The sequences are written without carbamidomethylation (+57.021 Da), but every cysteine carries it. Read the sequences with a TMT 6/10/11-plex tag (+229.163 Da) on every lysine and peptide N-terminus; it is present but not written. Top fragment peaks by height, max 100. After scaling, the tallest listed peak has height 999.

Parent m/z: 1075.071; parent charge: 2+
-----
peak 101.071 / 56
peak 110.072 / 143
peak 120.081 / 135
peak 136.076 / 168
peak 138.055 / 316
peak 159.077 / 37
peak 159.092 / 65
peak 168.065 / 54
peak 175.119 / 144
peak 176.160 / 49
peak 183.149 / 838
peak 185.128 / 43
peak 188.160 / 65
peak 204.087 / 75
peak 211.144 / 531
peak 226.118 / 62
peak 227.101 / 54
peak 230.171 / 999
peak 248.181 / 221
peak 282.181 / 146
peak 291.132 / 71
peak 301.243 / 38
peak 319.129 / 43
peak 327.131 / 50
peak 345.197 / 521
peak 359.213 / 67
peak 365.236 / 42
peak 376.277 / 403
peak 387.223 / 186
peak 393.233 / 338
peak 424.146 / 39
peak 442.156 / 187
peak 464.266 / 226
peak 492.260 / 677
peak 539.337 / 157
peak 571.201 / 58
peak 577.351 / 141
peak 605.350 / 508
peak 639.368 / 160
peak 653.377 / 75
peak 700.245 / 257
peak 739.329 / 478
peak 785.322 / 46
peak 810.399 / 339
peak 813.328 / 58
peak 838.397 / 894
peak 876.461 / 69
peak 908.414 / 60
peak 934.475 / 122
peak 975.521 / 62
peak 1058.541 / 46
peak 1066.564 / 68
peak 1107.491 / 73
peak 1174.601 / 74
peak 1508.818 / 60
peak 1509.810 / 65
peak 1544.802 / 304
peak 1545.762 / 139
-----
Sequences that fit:
  DFLPSSVTFSWNYK: secure
PTMs: only the fixed ones; Molecular formula: C97[13C]8H151N19[15N]2O27; Monoisotopic mass: 2148.1297 Da; Share of listed intensity explained: 41%; Backbone bonds with an ion: 8 of 13; Protein match: Ig-like domain-containing protein (A0ABI7Y275); Residues: 7-20; Residues the ladder does not order: P4-S6, T8-W11
Annotated peaks:
| m/z | ion |
|---|---|
| 120.081 | imm F |
| 136.076 | imm Y |
| 159.092 | imm W |
| 230.171 | tag ion |
| 345.197 | b1 |
| 376.277 | y1 |
| 464.266 | a2 |
| 492.260 | b2 |
| 539.337 | y2 |
| 577.351 | a3 |
| 605.350 | b3 |
| 653.377 | y3 |
| 876.461 | b6 |
| 975.521 | b7 |
| 1066.564 | parent-NH3++ |
| 1174.601 | y7 |
| 1544.802 | y11 |

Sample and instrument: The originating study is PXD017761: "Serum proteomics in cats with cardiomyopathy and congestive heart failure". Taxon: Felis catus. The study looks for serum protein biomarkers of feline primary cardiomyopathy with congestive heart failure. Serum from cats with cardiomyopathy and congestive heart failure, cats with asymptomatic cardiomyopathy and healthy cats was compared by TMT-based quantitative proteomics. Each run is a TMT sixplex pool of five samples plus a pooled internal standard. The proteins underwent trypsin digestion. The instrument in this experiment was Q Exactive.